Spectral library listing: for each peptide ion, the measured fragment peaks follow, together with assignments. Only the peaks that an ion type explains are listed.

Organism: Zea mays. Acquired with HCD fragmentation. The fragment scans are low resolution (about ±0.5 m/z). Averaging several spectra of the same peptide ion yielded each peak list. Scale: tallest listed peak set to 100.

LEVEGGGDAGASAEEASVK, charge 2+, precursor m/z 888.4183
147.08 22 y1
215.15 51 a2
229.28 20 y2-17
243.18 100 b2
246.23 89 y2
314.20 13 a3
333.37 16 y3
342.29 25 b3
404.33 15 y4
510.57 14 y11^2
533.40 24 y5
557.43 18 a6
644.44 17 y6-18 or y15-18^2
733.51 15 y7
820.57 36 y8
891.47 21 y9
892.54 12 y9 M+1
948.59 79 y10
1019.58 31 y11
1020.53 20 y11 M+1
1191.66 21 y13
1248.71 18 y14
1249.66 12 y14 M+1
1305.71 60 y15
1306.62 26 y15 M+1
1416.74 14 y16-18
1434.74 26 y16
1435.75 13 y16 M+1
Match confidence: 0.99

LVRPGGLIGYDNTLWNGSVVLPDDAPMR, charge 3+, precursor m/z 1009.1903
159.15 25 imm. W
175.15 11 y1
185.22 9 b3^2 or a2
369.27 16 b3
386.27 8 y3-17
401.32 13 y7^2
403.31 11 y3
457.36 9 y4-17
474.34 52 y4
475.33 10 y4 M+1
589.43 32 y5
590.57 8 y5 M+1
693.57 8 b7
735.73 10 b14^2
778.64 9 a8
784.39 8 y7-17
801.48 100 y7
802.50 34 y7 M+1
806.69 18 b8
807.67 8 b8 M+1
828.63 22 b15^2
863.74 8 b9
914.57 74 y8
915.59 22 y8 M+1
1013.65 77 y9
1014.68 32 y9 M+1
1026.71 7 b10
1112.69 26 y10
1113.70 15 y10 M+1
1141.76 14 b11
1142.75 11 b11 M+1
1199.67 13 y11
1200.63 9 y11 M+1
1256.74 29 y12
1257.77 21 y12 M+1
1353.90 7 y13-17
1356.88 10 b13
1357.87 10 b13 M+1
1370.75 25 y13
1371.85 16 y13 M+1
1469.95 37 b14
1470.94 22 b14 M+1
1556.84 17 y14
1557.90 10 y14 M+1
1656.01 11 b15
Match confidence: 0.99

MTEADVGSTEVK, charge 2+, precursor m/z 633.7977
129.16 51 y1-18
147.10 30 y1
205.05 95 a2
215.07 80 b2-18
233.00 48 b2
246.11 40 y2
344.13 53 b3-18
362.05 24 b3
375.10 34 y3
433.23 25 b4
476.25 29 y4
563.21 35 y5
603.30 26 y6-17
620.29 95 y6
621.38 36 y6 M+1
624.54 49 parent-18^2
719.33 87 y7
720.42 21 y7 M+1
834.40 67 y8
835.43 43 y8 M+1
905.44 98 y9
906.38 37 y9 M+1
1034.41 100 y10
1035.46 54 y10 M+1
1135.55 48 y11
1136.46 25 y11 M+1
Match confidence: 0.99

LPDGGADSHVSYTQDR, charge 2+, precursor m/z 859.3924
175.17 21 y1
183.22 7 a2
272.29 5 y2-18
273.21 5 y2-17
326.29 4 b3
412.34 4 a5
418.35 6 y3
483.33 10 a6
502.36 22 y4-17
503.23 6 y4-17 M+1
511.34 8 b6
519.37 13 y4
546.91 5 y9^2
608.44 4 b7-18
682.42 13 y5
697.02 54 y13^2
713.48 5 b8
754.43 16 y14^2
769.42 67 y6
770.41 17 y6 M+1
794.13 17 y15-18^2
803.14 100 y15^2
822.49 6 a9
832.49 6 b9-18
850.62 35 parent-18^2
868.53 35 y7
869.60 13 y7 M+1
921.51 5 a10
949.58 11 b10
950.49 6 b10 M+1
1005.54 22 y8
1006.54 7 y8 M+1
1092.58 32 y9
1093.60 15 y9 M+1
1207.61 16 y10
1208.63 9 y10 M+1
1278.61 6 y11
1335.70 5 y12
1392.66 13 y13
1393.73 6 y13 M+1
1507.73 16 y14
1508.68 11 y14 M+1
Match confidence: 0.99

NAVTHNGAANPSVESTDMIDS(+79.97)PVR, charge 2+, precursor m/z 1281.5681
175.07 29 y1
285.20 11 b3
371.23 54 y3
386.11 11 b4
440.31 23 y4-98
441.23 8 y4-98 M+1
505.24 12 b5-18
523.30 11 b5
538.24 15 y4
637.37 15 b6
668.44 9 y6-98
694.35 15 b7
737.43 15 a8
765.43 21 b8
799.49 18 y7-98
836.41 18 b9
922.51 18 a10
950.53 30 b10
951.45 8 b10 M+1
1015.44 9 y9-98
1090.78 11 y21-98^2
1134.61 15 b12
1175.60 15 y23-98^2
1215.64 16 b13-18
1232.72 100 parent-98^2
Match confidence: 0.95